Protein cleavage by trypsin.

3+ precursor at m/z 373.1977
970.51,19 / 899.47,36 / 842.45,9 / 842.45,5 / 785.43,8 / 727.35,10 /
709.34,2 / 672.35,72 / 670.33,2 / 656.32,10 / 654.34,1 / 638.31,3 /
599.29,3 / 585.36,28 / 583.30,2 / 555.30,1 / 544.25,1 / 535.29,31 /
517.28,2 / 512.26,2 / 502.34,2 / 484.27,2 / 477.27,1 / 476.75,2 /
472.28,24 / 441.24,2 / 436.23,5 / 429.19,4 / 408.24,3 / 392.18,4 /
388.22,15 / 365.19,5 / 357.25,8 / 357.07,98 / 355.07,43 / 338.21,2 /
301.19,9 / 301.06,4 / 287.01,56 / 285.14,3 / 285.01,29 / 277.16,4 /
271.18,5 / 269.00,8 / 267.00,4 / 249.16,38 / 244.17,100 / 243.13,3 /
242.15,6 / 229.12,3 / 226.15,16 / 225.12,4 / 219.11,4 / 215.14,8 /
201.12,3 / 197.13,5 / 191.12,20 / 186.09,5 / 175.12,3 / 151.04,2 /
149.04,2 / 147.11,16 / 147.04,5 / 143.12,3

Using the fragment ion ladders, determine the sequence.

Precursor at m/z 373.1977 and 3+, hence neutral mass 1116.571 Da.

Reading from the C-terminal end, the y series starts at water plus a proton (19.018):
y1 147.11: +128.09 = K
y2 244.17: +97.06 = P
y3 301.19: +57.02 = G
y4 388.22: +87.03 = S
y5 535.29: +147.07 = F
y6 672.35: +137.06 = H
y7 785.43: +113.08 = L/I
y8 842.45: +57.02 = G
y9 899.47: +57.02 = G
y10 970.51: +71.04 = A
Final y -> MH+: 147.07 = F

Stepping through the b ions from the N-terminus, beginning from a proton (1.007):
b2 219.11: +218.10 = a gap that could be A + F
b 583.30: +364.19 = an unread stretch

The sequence assigned to this spectrum is FAGGLHFSGPK, and its computed mass is 1116.572 Da. The mass differences alone cannot distinguish L from I.

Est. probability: 99%
Annotation:
m/z 147.11: y1
m/z 186.09: internal-AGG
m/z 191.12: a2
m/z 219.11: b2
m/z 226.15: y2-18
m/z 244.17: y2
m/z 285.14: internal-HF
m/z 301.19: y3
m/z 365.19: internal-GGLH
m/z 388.22: y4
m/z 429.19: internal-HFSG
m/z 441.24: y9-18^2+
m/z 476.75: y10-18^2+
m/z 517.28: y5-18
m/z 535.29: y5
m/z 555.30: a6
m/z 583.30: b6
m/z 654.34: y6-18
m/z 672.35: y6
m/z 785.43: y7
m/z 842.45: y8
m/z 899.47: y9
m/z 970.51: y10